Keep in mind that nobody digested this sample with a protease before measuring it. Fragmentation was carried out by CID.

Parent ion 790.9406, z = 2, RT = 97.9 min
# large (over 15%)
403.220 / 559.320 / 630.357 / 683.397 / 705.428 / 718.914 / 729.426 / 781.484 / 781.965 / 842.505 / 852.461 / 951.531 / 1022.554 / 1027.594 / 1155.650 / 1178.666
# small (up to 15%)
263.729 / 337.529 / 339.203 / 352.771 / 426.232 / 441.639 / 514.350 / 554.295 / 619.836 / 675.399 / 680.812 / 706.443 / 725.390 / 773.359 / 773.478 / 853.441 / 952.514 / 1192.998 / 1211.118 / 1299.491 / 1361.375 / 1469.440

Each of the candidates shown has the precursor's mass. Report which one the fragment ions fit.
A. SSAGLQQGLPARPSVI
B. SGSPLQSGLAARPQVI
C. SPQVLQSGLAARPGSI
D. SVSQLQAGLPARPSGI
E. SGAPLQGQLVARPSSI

The answer is E. Ion matches (b and y): 1 for A, 3 for B, 1 for C, 1 for D and 16 for E.

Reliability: 0.99
Peak annotations:
| m/z | ion |
|---|---|
| 683.397 | y13²⁺ |
| 1178.666 | b12 |
| 630.357 | y6 |
| 559.320 | y5 |
| 1027.594 | y10 |
| 403.220 | y4 |
| 951.531 | b10 |
| 729.426 | y7 |
| 842.505 | y8 |
| 1022.554 | b11 |
| 718.914 | y14²⁺ |
| 1155.650 | y11 |
| 852.461 | b9 |
| 725.390 | b15²⁺ |
| 426.232 | b5 |
| 554.295 | b6 |
| 339.203 | internal-PLQ |